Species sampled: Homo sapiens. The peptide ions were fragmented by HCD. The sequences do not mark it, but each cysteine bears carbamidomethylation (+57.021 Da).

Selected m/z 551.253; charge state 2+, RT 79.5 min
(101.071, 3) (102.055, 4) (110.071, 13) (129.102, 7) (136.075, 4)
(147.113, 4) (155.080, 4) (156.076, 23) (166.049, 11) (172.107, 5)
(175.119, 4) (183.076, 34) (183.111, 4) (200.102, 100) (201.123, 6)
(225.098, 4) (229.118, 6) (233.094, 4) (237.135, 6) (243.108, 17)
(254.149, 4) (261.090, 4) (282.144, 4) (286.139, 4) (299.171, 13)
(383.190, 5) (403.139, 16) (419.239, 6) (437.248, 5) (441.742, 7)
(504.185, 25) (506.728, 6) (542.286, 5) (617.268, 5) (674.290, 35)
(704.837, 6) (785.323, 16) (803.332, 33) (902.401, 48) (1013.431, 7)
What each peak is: {"y1": 156.076, "y2": 243.108, "y3": 403.139, "y4": 504.185, "y5": 617.268, "y6": 674.290, "y7": 803.332, "y8": 902.401, "b2": 200.102, "b3": 299.171, "y2-H2O": 225.098, "y7-H2O": 785.323, "y9-NH3": 1013.431, "y9-H2O++": 506.728, "b2-NH3": 183.076, "b3-NH3": 282.144, "a2": 172.107, "int(VE-CO)": 201.123, "int(VE)": 229.118, "int(VEG)": 286.139, "Imm-Q": 101.071, "Imm-E": 102.055, "Imm-H": 110.071}
Assignment: AQVEGLTCSH
Match probability: 99%
Mods: only the fixed ones
Monoisotopic mass: 1100.4921 Da
Explained intensity: 83%
Backbone bonds with an ion: 8 of 9
Species: Homo sapiens
Neutral mass: 1100.491 Da
Order not fixed by the main ion series: A1-Q2